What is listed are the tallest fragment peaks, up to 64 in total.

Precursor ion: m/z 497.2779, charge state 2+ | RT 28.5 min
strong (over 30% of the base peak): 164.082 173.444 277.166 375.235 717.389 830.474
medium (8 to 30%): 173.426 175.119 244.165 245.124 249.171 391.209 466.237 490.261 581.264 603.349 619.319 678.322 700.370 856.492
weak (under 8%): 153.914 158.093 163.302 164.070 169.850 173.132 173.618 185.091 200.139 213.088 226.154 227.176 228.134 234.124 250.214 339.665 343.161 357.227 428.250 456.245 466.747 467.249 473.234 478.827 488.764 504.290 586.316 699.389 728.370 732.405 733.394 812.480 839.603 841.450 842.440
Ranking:
* (+26)-HLNIDLSR, probable, 85%
Modifications: an acetaldehyde adduct on the N-terminus | Precursor mass error: +0.9 ppm | Intensity explained: 71% | From protein: Chaperone protein DnaK (dnaK, Q182E8) | Location: 267-274
Assignments:
- y1-NH3+, 158.093
- b1+, 164.082
- y1+, 175.119
- int(LN-CO), 200.139
- int(LN), 228.134
- y2-NH3+, 245.124
- a2+, 249.171
- b2+, 277.166
- int(NID), 343.161
- y3-H2O+, 357.227
- y3+, 375.235
- b3+, 391.209
- int(LNID), 456.245
- y4-NH3+, 473.234
- precursor-NH3++, 488.764
- y4+, 490.261
- b4+, 504.290
- y5-NH3+, 586.316
- y5+, 603.349
- b5+, 619.319
- y6+, 717.389
- b6+, 732.405
- y7+, 830.474

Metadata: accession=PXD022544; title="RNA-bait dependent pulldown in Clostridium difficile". organism=Clostridioides difficile 630. The sample: strain: 630; material: cell lysate; extract: RNA-bait pull-down eluate (streptavidin beads). Proteolytic enzyme: trypsin. Mass spectrometer Orbitrap Fusion, fragmentation HCD.